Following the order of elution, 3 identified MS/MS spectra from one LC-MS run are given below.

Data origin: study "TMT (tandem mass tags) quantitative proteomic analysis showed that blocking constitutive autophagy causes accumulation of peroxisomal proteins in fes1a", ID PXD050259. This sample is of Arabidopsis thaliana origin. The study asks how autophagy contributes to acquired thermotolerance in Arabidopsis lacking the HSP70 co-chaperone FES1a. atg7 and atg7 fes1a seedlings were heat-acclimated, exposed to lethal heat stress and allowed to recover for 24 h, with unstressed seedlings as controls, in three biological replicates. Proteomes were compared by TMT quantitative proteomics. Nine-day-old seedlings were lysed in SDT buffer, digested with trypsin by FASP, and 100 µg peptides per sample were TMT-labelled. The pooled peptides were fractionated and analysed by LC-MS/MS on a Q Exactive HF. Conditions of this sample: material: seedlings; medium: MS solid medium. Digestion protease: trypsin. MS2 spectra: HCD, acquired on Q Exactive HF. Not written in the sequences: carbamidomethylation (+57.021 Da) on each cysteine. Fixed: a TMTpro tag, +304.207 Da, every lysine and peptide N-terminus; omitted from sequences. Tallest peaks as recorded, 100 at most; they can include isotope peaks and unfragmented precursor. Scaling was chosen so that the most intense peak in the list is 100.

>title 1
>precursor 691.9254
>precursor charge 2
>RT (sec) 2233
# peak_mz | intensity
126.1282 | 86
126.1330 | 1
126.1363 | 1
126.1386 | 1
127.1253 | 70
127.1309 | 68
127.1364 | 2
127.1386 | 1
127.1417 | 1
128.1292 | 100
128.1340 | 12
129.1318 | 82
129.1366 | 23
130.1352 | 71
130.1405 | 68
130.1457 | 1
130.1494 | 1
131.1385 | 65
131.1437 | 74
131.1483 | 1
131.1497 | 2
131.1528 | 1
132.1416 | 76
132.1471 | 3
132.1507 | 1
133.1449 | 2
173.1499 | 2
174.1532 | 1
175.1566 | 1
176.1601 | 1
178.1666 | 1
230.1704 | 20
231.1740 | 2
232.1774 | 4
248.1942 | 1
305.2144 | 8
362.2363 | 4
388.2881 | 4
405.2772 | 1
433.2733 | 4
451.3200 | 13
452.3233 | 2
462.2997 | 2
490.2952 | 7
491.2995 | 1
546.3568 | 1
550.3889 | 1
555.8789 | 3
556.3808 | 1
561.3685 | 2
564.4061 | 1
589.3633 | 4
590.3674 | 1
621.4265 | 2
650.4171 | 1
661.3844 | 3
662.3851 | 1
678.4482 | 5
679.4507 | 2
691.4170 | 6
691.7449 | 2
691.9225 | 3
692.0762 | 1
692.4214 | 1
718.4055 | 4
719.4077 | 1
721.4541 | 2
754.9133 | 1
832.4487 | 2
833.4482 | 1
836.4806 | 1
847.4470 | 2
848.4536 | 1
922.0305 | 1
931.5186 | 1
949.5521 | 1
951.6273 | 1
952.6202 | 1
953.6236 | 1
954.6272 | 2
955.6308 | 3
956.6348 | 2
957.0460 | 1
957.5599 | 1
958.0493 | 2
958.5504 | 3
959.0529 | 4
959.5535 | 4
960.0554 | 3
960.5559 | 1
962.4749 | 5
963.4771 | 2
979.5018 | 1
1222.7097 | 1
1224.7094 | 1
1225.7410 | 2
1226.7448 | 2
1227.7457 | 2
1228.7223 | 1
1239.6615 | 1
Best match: QLDGNVK picked at isotope +1 - 0.99
Peak labels: reporter ion at 128.1292 | reporter ion at 126.1282 | reporter ion at 129.1318 | reporter ion at 132.1416 | reporter ion at 131.1437 | reporter ion at 130.1352 | reporter ion at 127.1253 | reporter ion at 127.1309 | reporter ion at 130.1405 | reporter ion at 131.1385 | reporter ion at 129.1366 | y1+ at 451.3200 | reporter ion at 128.1340 | tag ion at 305.2144 | precursor++ at 691.4170 | b4+ at 718.4055 | b1+ at 433.2733 | precursor++ isotope at 691.9225 | reporter ion at 132.1471 | b3+ at 661.3844 | y4+ at 721.4541 | reporter ion at 133.1449 | reporter ion at 127.1364 | y1+ isotope at 452.3233 | b5+ at 832.4487 | reporter ion at 131.1497 | reporter ion at 126.1330 | reporter ion at 126.1363 | b4+ isotope at 719.4077 | reporter ion at 130.1457 | reporter ion at 127.1386 | reporter ion at 131.1483 | precursor++ 2nd isotope at 692.4214 | y2+ at 550.3889 | a1+ at 405.2772 | b3+ isotope at 662.3851 | b2+ at 546.3568 | y5+ at 836.4806 | b6+ at 931.5186 | reporter ion at 132.1507 | b5+ isotope at 833.4482

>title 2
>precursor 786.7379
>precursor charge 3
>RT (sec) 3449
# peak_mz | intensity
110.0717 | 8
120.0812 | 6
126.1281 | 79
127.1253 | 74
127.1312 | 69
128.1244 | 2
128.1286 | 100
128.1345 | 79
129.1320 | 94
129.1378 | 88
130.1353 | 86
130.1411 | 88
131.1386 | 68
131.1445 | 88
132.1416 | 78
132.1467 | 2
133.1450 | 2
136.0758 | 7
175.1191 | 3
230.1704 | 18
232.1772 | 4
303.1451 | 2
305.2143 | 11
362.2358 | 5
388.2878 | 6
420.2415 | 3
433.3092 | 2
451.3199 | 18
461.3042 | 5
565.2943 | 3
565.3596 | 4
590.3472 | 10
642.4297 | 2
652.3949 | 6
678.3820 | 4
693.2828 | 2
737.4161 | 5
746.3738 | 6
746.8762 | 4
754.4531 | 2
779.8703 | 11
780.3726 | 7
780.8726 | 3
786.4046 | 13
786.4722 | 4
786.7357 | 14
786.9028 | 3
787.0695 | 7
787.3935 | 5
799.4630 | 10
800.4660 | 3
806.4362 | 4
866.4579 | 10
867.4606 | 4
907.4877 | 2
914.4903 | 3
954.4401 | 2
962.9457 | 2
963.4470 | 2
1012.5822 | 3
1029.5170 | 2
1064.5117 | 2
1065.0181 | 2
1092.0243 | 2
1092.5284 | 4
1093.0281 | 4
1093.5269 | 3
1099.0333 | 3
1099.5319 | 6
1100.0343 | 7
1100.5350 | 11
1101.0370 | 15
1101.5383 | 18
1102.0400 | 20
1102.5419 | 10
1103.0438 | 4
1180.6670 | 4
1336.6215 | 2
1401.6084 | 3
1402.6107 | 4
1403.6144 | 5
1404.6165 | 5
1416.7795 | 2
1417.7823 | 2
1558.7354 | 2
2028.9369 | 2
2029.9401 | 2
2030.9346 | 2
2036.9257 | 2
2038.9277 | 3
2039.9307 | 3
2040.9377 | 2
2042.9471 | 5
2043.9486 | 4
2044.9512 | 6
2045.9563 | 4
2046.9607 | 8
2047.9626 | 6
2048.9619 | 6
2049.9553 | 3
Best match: GVEFEYREEDFSNK picked at isotope +1 - 0.99
Peak labels: reporter ion at 128.1286 | reporter ion at 129.1320 | reporter ion at 130.1411 | reporter ion at 131.1445 | reporter ion at 129.1378 | reporter ion at 130.1353 | reporter ion at 126.1281 | reporter ion at 128.1345 | reporter ion at 132.1416 | reporter ion at 127.1253 | reporter ion at 127.1312 | reporter ion at 131.1386 | y1+ at 451.3199 | precursor+++ isotope at 786.7357 | precursor+++ at 786.4046 | tag ion at 305.2143 | b10++ at 779.8703 | b5+ at 866.4579 | y4+ at 799.4630 | b3+ at 590.3472 | b10++ isotope at 780.3726 | imm(Y) at 136.0758 | precursor+++ 2nd isotope at 787.0695 | y3+ at 652.3949 | imm(F) at 120.0812 | y9++ at 746.3738 | b4+ at 737.4161 | b2+ at 461.3042 | b1+ at 362.2358 | y2+ at 565.3596 | y9++ isotope at 746.8762 | b5+ isotope at 867.4606 | y4+ isotope at 800.4660 | y5+ at 914.4903 | b10++ 2nd isotope at 780.8726 | a2+ at 433.3092 | reporter ion at 132.1467 | reporter ion at 133.1450 | b10+ at 1558.7354 | reporter ion at 128.1244 | b6+ at 1029.5170

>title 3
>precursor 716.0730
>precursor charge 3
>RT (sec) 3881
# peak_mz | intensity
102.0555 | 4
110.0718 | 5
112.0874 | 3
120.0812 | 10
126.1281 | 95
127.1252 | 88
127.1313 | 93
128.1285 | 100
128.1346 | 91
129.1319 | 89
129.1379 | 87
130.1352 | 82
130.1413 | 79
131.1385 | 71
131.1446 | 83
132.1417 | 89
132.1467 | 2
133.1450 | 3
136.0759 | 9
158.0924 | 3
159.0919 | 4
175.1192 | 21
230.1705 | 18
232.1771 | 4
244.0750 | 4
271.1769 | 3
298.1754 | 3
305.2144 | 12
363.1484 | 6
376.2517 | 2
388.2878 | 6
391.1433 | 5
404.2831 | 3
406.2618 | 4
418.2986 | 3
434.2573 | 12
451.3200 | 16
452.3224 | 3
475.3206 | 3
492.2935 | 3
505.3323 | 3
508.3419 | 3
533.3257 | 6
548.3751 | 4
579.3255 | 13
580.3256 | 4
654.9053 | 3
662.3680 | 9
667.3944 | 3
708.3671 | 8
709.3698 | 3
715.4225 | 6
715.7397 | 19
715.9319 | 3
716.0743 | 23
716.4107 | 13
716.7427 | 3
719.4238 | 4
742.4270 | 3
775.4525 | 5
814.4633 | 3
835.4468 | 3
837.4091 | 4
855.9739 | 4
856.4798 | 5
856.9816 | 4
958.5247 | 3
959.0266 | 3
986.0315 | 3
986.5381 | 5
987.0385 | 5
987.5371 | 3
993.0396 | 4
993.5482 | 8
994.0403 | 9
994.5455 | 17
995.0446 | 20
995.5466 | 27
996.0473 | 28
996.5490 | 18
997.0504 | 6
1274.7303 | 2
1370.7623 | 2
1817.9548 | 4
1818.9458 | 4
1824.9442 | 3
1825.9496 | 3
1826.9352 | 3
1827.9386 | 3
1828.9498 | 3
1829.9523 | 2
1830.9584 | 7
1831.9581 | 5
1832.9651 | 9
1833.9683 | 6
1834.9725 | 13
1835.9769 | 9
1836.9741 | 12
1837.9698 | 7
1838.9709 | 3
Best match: EVELTKEESGFLR picked at isotope +1 - 0.99
Peak labels: reporter ion at 128.1285 | reporter ion at 126.1281 | reporter ion at 127.1313 | reporter ion at 128.1346 | reporter ion at 132.1417 | reporter ion at 129.1319 | reporter ion at 127.1252 | reporter ion at 129.1379 | reporter ion at 131.1446 | reporter ion at 130.1352 | reporter ion at 130.1413 | reporter ion at 131.1385 | precursor+++ isotope at 716.0743 | y1+ at 175.1192 | precursor+++ at 715.7397 | precursor+++ 2nd isotope at 716.4107 | y5+ at 579.3255 | b1+ at 434.2573 | tag ion at 305.2144 | imm(F) at 120.0812 | b3+ at 662.3680 | y6+ at 708.3671 | b2+ at 533.3257 | y12++ at 856.4798 | b4+ at 775.4525 | imm(E) at 102.0555 | y7+ at 837.4091 | b10++ at 855.9739 | a1+ at 406.2618 | y5+ isotope at 580.3256 | y12++ isotope at 856.9816 | b7++ at 719.4238 | y6+ isotope at 709.3698 | y4+ at 492.2935 | y1-NH3+ at 158.0924 | y2-NH3+ at 271.1769 | a2+ at 505.3323 | b6++ at 654.9053 | reporter ion at 133.1450 | precursor+++ 3rd isotope at 716.7427 | y10++ at 742.4270 | imm(R-NH3) at 112.0874 | reporter ion at 132.1467 | y9+ at 1370.7623